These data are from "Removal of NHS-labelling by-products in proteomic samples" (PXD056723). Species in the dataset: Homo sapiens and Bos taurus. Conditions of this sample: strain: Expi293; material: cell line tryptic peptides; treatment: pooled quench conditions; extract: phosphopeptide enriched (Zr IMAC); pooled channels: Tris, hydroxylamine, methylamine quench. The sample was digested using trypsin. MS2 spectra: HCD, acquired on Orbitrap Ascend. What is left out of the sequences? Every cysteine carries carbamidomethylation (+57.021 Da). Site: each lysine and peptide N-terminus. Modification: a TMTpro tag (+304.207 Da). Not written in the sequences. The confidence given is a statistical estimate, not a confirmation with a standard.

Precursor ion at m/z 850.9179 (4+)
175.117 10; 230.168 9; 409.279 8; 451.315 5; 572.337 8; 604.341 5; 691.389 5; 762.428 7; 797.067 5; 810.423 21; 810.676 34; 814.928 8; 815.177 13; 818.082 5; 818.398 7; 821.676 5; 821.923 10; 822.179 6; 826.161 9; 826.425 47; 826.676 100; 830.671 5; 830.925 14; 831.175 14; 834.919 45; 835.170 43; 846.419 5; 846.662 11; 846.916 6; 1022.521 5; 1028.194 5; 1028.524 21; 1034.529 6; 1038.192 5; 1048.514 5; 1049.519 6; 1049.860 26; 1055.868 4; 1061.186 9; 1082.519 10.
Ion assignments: 175.117 (y1), 409.279 (y4²⁺), 604.341 (y7²⁺), 691.389 (b4), 762.428 (b5), 572.337 (y7-CH4SO²⁺), 1048.514 (b16-H3PO4²⁺), 826.425 (p-H3PO4⁴⁺), 834.919 (p-CH4SO⁴⁺), 846.419 (p-H2O⁴⁺), 846.662 (p-NH3⁴⁺), 826.676 (p-H3PO4⁴⁺ iso1), 835.170 (p-CH4SO⁴⁺ iso1), 846.916 (p-NH3⁴⁺ iso1)
What it could be:
1. GVTEAIQNFSFRS[Phospho]QEDM[Oxidation]NEPLKR (very low, 30%)
2. GVTEAIQNFS[Phospho]FRSQEDM[Oxidation]NEPLKR (very low, 25%)
3. anything else (low, 45%)
Neutral mass: 3399.642 Da